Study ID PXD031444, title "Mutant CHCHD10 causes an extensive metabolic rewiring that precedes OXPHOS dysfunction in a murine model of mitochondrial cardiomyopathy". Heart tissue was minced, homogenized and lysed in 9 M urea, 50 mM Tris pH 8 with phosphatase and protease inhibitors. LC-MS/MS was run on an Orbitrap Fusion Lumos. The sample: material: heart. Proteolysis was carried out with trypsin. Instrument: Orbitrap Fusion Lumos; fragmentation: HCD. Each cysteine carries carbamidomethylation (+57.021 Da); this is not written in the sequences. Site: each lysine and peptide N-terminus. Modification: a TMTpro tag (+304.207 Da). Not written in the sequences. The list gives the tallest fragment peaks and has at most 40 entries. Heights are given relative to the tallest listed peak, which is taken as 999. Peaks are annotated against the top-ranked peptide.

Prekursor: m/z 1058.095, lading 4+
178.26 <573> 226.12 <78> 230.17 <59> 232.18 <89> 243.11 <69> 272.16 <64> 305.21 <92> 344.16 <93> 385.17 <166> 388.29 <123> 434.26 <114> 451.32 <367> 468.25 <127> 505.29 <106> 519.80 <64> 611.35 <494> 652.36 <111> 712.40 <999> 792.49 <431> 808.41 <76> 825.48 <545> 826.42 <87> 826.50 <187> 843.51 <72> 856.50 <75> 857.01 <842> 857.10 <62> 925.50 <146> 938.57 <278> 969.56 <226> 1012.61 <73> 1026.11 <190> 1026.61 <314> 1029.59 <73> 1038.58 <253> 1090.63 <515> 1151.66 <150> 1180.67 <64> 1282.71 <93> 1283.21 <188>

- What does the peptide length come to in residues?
  A total of 30 residues.

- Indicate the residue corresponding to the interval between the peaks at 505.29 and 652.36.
  The spacing of 147.07 matches phenylalanine (F), whose residue mass is 147.07.

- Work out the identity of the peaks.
  y1 +K 451.32
y2 +C 611.35
y3 +T 712.40
y4 +I 825.48
y5 +L 938.57
y7 +NQ 1180.67
b1 +E 434.26
b2 +A 505.29
b3 +F 652.36
b5 +SS 826.42
b6 +V 925.50
b7 +I 1038.58
b8 +I 1151.66
b9++ +K 792.49
b10++ +E 857.01
b12++ +PQ 969.56
b13++ +I 1026.11
b14++ +E 1090.63
b18++ 1282.71
b5-H2O 808.41
internal PQ 226.12
internal NQ 243.11
internal LTG 272.16
internal TNQ 344.16
internal PTAD 385.17
internal EPQI 468.25
tag ion 305.21
b13++ isotope 1026.61
b18++ isotope 1283.21

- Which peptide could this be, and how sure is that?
  EAFSSVIIKEPQIEPTADLTGITNQLITCK 99%

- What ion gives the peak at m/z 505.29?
  m/z 505.29 is labelled b2, which refers to the first 2 residues (EA), charge 1+.

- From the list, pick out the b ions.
  b1, b2, b3, b5, b6, b7, b8, b9, b10, b12, b13, b14 and b18.

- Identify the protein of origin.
  Titin (Ttn, A2ASS6), residues 30420 to 30449.

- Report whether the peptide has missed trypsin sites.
  Missed cleavages: 1; C-terminal to K9.